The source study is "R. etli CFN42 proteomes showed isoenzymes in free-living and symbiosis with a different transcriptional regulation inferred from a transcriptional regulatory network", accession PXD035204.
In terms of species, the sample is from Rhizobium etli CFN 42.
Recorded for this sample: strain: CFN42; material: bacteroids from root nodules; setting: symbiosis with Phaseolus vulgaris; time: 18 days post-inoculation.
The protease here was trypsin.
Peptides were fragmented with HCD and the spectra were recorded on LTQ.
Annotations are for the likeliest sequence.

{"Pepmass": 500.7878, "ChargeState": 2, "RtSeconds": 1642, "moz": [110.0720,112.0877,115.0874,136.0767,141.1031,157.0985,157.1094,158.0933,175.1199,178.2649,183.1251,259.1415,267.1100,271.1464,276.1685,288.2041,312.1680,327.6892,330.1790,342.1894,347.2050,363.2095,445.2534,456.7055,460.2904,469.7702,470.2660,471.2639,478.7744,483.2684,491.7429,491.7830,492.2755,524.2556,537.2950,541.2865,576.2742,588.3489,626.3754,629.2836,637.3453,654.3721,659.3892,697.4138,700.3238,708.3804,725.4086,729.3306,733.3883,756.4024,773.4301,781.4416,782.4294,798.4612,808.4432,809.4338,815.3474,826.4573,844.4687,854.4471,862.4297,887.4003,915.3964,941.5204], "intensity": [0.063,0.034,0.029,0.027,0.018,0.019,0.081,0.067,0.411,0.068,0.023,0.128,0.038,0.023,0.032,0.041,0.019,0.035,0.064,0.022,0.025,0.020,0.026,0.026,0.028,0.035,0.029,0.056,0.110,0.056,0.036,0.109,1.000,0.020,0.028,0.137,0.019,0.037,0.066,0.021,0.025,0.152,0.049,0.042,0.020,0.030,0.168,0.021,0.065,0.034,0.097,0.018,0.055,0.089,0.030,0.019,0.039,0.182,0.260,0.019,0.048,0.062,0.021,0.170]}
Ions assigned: y1 175.1199; y2 276.1685; y3 347.2050; y4 460.2904; y5 588.3489; y6 659.3892; y7 773.4301; y8 844.4687; b3 342.1894; b5 541.2865; b5 2+ 271.1464; b6 654.3721; b6 2+ 327.6892; b7 725.4086; b7 2+ 363.2095; b8 826.4573; y1-H2O 157.1094; y1-NH3 158.0933; y2-NH3 259.1415; y3-NH3 330.1790; y7-NH3 756.4024; b5-NH3 524.2556; b6-NH3 637.3453; b7-NH3 708.3804; b8-H2O 808.4432; b8-NH3 809.4338; a6 626.3754; a7 697.4138; a8 798.4612; parent-H2O 2+ 491.7830; parent-NH3 2+ 492.2755; Imm-R-NH3 112.0877
Assignment: RANAQIATR (prob. 0.99)
Modifications: none; Error: +3.7 ppm; Bonds covered: 8 of 8; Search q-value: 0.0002; Source protein: Transcriptional regulator protein, MarR family (RHE_CH02764, Q2K6K3); Protein positions: 109-117; Measured neutral mass: 999.561 Da; Residues the ladder does not order: none